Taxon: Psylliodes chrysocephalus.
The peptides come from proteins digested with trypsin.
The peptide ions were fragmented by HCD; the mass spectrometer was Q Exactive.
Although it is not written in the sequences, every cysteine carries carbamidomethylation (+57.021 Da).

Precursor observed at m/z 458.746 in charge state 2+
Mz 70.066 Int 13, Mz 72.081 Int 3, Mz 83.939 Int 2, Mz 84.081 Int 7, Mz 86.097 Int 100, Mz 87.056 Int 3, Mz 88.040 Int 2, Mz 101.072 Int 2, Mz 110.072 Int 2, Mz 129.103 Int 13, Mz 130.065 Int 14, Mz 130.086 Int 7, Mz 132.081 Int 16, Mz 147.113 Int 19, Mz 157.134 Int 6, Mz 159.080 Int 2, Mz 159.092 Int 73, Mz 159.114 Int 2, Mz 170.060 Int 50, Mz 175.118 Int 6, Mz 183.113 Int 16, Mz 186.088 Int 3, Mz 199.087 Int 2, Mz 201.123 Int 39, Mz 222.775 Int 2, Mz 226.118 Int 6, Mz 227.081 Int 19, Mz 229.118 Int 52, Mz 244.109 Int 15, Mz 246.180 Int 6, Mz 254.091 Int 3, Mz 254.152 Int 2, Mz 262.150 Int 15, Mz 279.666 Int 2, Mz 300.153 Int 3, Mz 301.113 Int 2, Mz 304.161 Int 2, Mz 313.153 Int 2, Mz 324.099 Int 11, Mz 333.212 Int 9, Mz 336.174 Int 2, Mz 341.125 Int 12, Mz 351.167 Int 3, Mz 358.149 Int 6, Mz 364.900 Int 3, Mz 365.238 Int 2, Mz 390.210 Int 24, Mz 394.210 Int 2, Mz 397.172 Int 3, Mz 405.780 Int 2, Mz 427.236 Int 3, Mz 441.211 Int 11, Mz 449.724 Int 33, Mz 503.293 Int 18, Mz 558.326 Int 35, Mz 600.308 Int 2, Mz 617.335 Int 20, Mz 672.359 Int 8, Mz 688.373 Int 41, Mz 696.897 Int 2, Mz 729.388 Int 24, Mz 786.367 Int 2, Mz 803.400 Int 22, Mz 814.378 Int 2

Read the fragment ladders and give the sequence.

Neutral precursor mass: 915.477 Da, from m/z 458.746 at charge 2+.

Here is the y series, read from the C-terminus and starting from water plus a proton (19.018):
y1 175.118: +156.100 = R
y2 262.150: +87.032 = S
y3 390.210: +128.060 = Q
y4 503.293: +113.083 = L/I
y5 617.335: +114.042 = N
y6 688.373: +71.038 = A
y7 803.400: +115.027 = D
Interval from the last y ion to the full peptide (MH+): 113.08 = L/I

Stepping through the b ions from the N-terminus, beginning from a proton (1.007):
b2 229.118: +228.111 = possibly D + L/I, or E + V, or M + P
b3 300.153: +71.035 = A

The assignment is LDANLQSR, and calculation gives its mass as 915.477 Da. Note that the steps do not separate L from I.

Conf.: almost certain, 99%
Peak identities: 175.118 -> y1, 262.150 -> y2, 390.210 -> y3, 503.293 -> y4, 617.335 -> y5, 688.373 -> y6, 803.400 -> y7, 229.118 -> b2, 300.153 -> b3, 600.308 -> y5-NH3, 336.174 -> y6-NH3²⁺, 786.367 -> y7-NH3, 397.172 -> b4-NH3, 201.123 -> a2, 186.088 -> internal AN, 301.113 -> internal DAN, 86.097 -> Imm-L/I, 87.056 -> Imm-N, 88.040 -> Imm-D, 101.072 -> Imm-Q